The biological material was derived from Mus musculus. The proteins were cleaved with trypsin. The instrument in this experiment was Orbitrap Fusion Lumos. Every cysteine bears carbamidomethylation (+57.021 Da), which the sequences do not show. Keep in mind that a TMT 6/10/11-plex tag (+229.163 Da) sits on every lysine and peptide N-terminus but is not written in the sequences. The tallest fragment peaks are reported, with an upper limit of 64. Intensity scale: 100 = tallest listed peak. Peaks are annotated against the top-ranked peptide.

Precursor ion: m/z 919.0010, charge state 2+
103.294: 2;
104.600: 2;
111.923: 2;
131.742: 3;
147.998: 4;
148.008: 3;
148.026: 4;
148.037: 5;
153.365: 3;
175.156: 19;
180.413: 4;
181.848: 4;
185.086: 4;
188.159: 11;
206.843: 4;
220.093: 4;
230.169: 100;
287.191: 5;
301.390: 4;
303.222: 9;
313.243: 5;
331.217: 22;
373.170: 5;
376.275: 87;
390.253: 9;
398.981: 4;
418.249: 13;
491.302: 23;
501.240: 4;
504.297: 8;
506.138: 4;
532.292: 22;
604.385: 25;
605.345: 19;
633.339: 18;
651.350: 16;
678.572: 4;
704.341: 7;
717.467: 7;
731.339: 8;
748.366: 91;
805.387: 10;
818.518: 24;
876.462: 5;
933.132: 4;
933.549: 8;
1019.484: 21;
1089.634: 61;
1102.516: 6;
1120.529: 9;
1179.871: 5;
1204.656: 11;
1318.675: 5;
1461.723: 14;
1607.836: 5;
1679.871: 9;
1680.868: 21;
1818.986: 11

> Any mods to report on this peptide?
Yes, it carries deamidation on N5.

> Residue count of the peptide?
Number of residues: 13.

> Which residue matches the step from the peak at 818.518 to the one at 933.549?
It works out to 115.031, which fits aspartate (D) (residue mass 115.027).

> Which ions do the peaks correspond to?
376.28,y1 +K
491.30,y2 +D
604.39,y3 +L
717.47,y4 +I
818.52,y5 +T
933.55,y6 +D
1089.63,y8 +GV
1204.66,y9 +N(deam)
331.22,b1 +T
418.25,b2 +S
532.29,b3 +N
633.34,b4 +T
748.37,b5 +N(deam)
805.39,b6 +G
1019.48,b8 +VD
1120.53,b9 +T
1461.72,b12 +ILD
731.34,b5-17
1102.52,b9-18
303.22,a1
390.25,a2
504.30,a3
605.35,a4
373.17,int. TN(deam)GV
230.17,intact tag

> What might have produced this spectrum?
  TSNTN(deam)GVDTILDK (99%)